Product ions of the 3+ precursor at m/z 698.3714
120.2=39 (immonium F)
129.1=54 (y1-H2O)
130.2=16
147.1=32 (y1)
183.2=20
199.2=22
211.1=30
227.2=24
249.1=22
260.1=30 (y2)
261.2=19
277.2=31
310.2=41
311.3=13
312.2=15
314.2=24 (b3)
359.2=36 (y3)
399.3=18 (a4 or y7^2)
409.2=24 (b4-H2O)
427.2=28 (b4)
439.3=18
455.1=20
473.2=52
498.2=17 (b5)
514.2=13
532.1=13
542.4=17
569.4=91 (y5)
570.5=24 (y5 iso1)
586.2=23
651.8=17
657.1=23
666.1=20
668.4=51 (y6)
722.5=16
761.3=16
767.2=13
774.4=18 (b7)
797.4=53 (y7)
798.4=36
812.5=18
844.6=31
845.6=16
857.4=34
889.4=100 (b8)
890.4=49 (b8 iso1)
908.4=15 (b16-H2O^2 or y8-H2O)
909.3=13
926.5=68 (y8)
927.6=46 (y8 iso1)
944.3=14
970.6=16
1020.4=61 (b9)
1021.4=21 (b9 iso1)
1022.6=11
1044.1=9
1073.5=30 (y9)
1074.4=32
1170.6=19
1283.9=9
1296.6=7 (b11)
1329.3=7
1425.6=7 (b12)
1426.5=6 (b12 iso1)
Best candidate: KANIAFEDMFEEVPIVIK (confidence 99%)
Modified residues: none | Formula: C97H153N21O28S | Theoretical neutral mass: 2092.0915 Da | Matched intensity: 55% | Cleavages seen: 13 of 17 | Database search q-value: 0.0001 | Species: Xenopus laevis | Observed mass: 2092.092 Da | Residues the ladder does not order: K1-N3, F6-E7, P14-I15

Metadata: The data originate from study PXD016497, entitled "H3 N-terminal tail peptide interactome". Organism: Xenopus laevis. Recorded for this sample: material: egg extract; extract: biotinylated H3.3 N-terminal tail peptide pull-down, streptavidin beads. Cleaved with trypsin. How were the spectra acquired? On Orbitrap Fusion, using HCD. Fragments were measured at unit resolution, so match them within 0.5 m/z.